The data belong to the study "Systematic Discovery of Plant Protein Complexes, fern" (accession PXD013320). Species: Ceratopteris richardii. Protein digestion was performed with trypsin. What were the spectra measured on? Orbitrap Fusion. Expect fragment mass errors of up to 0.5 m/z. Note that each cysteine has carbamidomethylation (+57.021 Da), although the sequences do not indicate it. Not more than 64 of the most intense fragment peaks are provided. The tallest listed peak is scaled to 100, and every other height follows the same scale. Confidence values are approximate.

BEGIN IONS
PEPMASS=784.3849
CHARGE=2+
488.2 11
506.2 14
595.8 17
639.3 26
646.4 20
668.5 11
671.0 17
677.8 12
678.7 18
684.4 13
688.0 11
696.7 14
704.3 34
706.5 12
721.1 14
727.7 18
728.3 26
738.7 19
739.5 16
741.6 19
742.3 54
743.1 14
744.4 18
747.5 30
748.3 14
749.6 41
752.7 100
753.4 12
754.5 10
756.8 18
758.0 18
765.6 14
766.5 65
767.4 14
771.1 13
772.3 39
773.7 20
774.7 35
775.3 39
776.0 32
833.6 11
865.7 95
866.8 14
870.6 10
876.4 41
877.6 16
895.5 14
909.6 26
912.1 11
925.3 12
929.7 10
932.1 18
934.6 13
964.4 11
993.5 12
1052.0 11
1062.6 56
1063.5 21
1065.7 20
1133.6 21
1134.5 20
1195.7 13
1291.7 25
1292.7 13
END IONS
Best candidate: IYGTAWETEEQLK
Probability correct: 99%
Next best: none found
Modified residues: none; Molecular formula: C71H106N16O24; Monoisotopic mass: 1566.7566 Da; Precursor error: -0.9 ppm
Annotation: 506.2 -> b5, 646.4 -> y5, 747.5 -> y6, 748.3 -> y6 M+1, 775.3 -> prec-H2O^2, 876.4 -> y7, 877.6 -> y7 M+1, 1062.6 -> y8, 1063.5 -> y8 M+1, 1133.6 -> y9, 1291.7 -> y11, 1292.7 -> y11 M+1